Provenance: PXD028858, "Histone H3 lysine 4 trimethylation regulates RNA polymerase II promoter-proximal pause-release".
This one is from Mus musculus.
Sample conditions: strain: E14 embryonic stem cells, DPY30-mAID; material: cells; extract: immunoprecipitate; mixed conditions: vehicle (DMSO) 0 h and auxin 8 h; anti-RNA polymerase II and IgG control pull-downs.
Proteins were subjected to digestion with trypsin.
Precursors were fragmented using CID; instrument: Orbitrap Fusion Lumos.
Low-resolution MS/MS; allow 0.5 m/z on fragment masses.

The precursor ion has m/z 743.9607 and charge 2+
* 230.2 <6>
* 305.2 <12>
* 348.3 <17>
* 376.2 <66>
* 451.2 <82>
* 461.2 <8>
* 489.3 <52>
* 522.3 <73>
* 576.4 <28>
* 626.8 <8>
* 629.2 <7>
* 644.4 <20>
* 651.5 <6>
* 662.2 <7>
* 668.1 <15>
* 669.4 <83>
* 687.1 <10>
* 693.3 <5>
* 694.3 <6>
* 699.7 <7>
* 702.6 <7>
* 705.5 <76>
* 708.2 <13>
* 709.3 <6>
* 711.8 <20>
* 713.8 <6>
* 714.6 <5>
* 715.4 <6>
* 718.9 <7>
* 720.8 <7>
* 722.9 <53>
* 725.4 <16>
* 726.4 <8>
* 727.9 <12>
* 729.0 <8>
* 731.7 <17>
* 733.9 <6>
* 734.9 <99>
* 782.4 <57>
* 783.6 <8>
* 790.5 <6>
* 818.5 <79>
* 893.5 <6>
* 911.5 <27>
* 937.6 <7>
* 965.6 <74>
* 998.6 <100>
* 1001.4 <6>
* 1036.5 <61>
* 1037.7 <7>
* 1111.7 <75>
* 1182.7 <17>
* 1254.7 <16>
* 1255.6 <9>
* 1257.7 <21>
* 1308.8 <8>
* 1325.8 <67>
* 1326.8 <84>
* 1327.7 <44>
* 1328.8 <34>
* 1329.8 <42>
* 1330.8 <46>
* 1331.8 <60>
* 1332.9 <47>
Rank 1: [TMTpro]-AISELFAK[TMTpro]
Assignment confidence: 0.99
Elemental formula: C57[13C]14H117N11[15N]4O18
Theoretical neutral mass: 1485.9052 Da
Protein: Nucleolin (Ncl, P09405)
Residues: 328-335
Peptide ends: one end was not made by the enzyme
Residues the ladder does not order: none
Assignments: a(1) at 348.3, b(1) at 376.2, y(1) at 451.2, a(2) at 461.2, b(2) at 489.3, y(2) at 522.3, b(3) at 576.4, y(3)-H2O at 651.5, y(3) at 669.4, b(4) at 705.5, precursor-H2O 2+ at 734.9, y(4) at 782.4, y(4) isotope at 783.6, a(5) at 790.5, b(5) at 818.5, y(5)-H2O at 893.5, y(5) at 911.5, a(6) at 937.6, b(6) at 965.6, y(6) at 998.6, b(7) at 1036.5, b(7) isotope at 1037.7, y(7) at 1111.7